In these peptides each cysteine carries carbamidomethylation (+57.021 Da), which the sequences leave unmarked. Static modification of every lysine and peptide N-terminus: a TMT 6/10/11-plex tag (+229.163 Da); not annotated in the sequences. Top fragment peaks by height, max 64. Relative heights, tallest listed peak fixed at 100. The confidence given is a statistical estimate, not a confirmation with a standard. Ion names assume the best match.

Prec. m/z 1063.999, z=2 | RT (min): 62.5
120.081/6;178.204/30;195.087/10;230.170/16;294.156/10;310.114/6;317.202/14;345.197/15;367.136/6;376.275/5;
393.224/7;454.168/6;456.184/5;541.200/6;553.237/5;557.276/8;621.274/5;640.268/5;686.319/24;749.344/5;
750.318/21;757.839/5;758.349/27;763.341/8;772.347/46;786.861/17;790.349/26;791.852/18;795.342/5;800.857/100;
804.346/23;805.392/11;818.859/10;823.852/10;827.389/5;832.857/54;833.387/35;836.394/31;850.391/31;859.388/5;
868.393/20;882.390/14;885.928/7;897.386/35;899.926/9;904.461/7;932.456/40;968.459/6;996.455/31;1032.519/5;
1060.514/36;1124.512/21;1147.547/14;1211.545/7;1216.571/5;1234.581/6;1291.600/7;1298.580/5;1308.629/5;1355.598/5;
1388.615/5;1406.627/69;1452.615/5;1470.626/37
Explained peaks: imm F (120.081), cleaved tag (230.170), internal HGV (294.156), internal GDH (310.114), a1 (317.202), b1 (345.197), internal GDHG (367.136), internal HGVV (393.224), b3-CH4SO (557.276), b3 (621.274), b4-CH4SO (686.319), b4 (750.318), b12-H2O(2+) (795.342), b12(2+) (804.346), b13-H2O(2+) (823.852), b13(2+) (832.857), b5-CH4SO (833.387), b14(2+) (882.390), b5 (897.386), b6-CH4SO (932.456), a6 (968.459), b6 (996.455), b7-CH4SO (1060.514), b7 (1124.512), b8-CH4SO (1147.547), b8 (1211.545), b9-CH4SO (1234.581), b10-CH4SO (1291.600), b9 (1298.580), b10 (1355.598), b11-CH4SO (1406.627), b11-H2O (1452.615), b11 (1470.626)
Assignment: DM[Oxidation]EEFVQSSGDHGVVVF 0.99
Formula: C90[13C]4H140N21[15N]O32S
Monoisotopic mass: 2125.9829 Da
Measured neutral mass: 2125.983 Da

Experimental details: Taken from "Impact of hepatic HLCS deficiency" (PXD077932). The sample was prepared from Mus musculus. Proteolysis: trypsin. Note that the data were acquired on Orbitrap Fusion Lumos with HCD fragmentation.